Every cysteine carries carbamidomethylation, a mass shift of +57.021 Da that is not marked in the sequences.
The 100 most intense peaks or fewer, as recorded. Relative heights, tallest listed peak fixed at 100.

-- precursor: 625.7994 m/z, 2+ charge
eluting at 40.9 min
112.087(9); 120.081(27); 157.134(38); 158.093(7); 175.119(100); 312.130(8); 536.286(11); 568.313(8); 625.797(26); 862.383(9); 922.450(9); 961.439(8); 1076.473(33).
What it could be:
1) GDRAWEFVDR: 99%
Precursor error: +0.2 ppm | Matched intensity: 84% | Cleavages seen: 5 of 9 | Observed mass: 1249.584 Da | Order not fixed by the main ion series: G1-R3, A4-E6
Peak identities: imm R-NH3 112.087, imm F 120.081, y1-NH3 158.093, y1 175.119, b3-NH3 312.130, y4 536.286, prec++ 625.797, b7 862.383, y7 922.450, b8 961.439, b9 1076.473

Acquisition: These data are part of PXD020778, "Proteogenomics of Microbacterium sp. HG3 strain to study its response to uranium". Origin (species): Microbacterium sp. Experimental condition: strain: HG3. The protein sample was treated with trypsin for digestion. Spectra from Q Exactive HF.